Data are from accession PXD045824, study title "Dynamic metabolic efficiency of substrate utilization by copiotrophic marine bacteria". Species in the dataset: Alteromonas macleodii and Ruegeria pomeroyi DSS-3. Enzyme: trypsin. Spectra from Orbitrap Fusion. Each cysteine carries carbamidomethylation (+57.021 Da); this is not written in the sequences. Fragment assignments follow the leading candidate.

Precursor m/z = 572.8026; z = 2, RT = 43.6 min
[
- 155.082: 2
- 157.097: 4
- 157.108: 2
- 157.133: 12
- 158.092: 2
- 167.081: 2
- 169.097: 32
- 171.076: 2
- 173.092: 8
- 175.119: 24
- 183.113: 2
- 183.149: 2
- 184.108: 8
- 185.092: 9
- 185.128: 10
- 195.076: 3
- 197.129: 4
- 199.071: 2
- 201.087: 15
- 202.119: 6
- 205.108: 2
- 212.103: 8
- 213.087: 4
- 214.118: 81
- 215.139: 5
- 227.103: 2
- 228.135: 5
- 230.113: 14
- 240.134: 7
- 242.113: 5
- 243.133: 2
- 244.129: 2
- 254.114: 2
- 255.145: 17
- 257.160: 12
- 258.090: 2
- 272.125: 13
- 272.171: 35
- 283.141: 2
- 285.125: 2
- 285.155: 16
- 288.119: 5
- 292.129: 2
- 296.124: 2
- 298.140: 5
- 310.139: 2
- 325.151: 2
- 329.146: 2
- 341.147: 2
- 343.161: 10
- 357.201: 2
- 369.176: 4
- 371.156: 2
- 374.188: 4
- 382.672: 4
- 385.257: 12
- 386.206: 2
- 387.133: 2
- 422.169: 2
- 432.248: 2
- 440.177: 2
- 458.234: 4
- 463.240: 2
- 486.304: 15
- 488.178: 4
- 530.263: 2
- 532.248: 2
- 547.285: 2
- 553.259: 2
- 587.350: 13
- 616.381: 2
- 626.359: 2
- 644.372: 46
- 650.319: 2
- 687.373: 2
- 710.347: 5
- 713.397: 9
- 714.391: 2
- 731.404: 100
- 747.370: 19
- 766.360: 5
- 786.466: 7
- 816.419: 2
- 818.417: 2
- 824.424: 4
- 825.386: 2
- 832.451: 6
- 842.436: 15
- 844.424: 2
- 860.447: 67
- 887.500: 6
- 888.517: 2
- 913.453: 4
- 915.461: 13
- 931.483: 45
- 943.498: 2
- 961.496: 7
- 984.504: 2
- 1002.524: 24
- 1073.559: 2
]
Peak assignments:
* 175.119 = y1
* 272.171 = y2
* 385.257 = y3
* 486.304 = y4
* 587.350 = y5
* 644.372 = y6
* 731.404 = y7
* 860.447 = y8
* 931.483 = y9
* 1002.524 = y10
* 1073.559 = y11
* 214.118 = b3
* 285.155 = b4
* 157.108 = y1-H2O
* 158.092 = y1-NH3
* 255.145 = y2-NH3
* 626.359 = y6-H2O
* 713.397 = y7-H2O
* 357.201 = y7-H2O(2+)
* 842.436 = y8-H2O
* 984.504 = y10-H2O
* 257.160 = a4
* 173.092 = int AE-CO
* 197.129 = int TL-H2O
* 201.087 = int AE
* 215.139 = int TL
* 254.114 = int AAE-H2O
* 272.125 = int AAE
* 288.119 = int AES
* 343.161 = int AAAE
Best hit: AAAAESGTTLPR (prob. 99%)
PTMs: none
Theoretical neutral mass: 1143.5884 Da
Matched intensity: 67%
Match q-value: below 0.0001
Protein match: Replication protein (repA, Q5LKS5)
Position in protein: 184-195
Species: Ruegeria pomeroyi
Observed mass: 1143.591 Da
Order taken from the database: none